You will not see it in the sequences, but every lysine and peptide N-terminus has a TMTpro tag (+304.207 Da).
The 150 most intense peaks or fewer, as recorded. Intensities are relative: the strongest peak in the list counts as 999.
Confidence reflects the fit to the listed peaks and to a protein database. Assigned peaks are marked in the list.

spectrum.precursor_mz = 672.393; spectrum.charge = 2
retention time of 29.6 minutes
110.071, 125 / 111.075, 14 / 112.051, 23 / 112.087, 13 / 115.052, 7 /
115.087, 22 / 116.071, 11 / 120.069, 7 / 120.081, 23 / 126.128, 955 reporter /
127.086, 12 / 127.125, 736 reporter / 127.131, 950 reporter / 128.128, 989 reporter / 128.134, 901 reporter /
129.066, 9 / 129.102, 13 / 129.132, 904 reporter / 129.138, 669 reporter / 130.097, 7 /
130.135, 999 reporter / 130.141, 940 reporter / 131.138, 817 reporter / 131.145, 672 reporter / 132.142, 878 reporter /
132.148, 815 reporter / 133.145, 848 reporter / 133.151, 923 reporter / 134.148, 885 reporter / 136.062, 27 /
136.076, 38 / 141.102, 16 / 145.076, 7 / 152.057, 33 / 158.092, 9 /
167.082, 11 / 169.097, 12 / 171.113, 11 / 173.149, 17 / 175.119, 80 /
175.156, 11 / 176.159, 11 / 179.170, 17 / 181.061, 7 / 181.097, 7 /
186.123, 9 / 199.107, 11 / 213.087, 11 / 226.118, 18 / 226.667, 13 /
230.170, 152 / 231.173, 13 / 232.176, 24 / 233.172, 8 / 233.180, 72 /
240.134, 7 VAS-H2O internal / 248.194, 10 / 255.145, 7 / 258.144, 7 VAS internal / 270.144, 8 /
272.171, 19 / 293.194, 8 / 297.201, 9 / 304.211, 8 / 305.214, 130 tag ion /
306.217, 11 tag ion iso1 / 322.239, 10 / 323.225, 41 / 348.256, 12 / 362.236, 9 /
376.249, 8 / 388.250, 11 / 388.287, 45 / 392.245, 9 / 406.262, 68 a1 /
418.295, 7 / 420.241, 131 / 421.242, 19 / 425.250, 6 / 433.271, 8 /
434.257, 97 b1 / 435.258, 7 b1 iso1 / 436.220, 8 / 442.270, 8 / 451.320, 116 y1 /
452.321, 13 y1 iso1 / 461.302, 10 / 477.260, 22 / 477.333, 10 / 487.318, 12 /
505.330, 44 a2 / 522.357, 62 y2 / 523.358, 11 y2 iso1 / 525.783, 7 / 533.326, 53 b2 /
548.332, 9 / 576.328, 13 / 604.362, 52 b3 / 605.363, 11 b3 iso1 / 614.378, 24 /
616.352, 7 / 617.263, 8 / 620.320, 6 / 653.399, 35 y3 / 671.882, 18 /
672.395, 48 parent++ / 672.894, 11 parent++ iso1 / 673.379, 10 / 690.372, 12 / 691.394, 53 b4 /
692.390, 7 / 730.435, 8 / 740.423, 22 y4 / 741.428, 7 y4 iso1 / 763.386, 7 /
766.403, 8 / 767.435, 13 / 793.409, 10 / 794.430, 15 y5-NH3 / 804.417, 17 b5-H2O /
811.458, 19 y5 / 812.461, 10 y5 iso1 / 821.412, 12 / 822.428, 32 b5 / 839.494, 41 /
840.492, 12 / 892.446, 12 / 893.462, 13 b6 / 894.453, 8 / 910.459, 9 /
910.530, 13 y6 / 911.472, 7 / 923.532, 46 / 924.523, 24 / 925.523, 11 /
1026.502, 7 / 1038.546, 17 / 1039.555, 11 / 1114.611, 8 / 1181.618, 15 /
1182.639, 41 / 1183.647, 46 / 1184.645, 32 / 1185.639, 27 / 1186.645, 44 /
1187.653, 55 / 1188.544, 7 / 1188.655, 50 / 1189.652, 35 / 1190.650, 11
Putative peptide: EVASMAK
Est. probability: 99%
Monoisotopic mass: 1342.7776 Da | Cleavages seen: 6 of 6 | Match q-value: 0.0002 | From protein: 2-oxoisovalerate dehydrogenase subunit beta, mitochondrial (BCKDHB, P21953) | Protein positions: 286-292 | Precursor neutral mass: 1342.771 Da

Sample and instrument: The sample comes from Homo sapiens. Digestion protease: trypsin. The measurements used Orbitrap Exploris 480 as the mass spectrometer and HCD for fragmentation.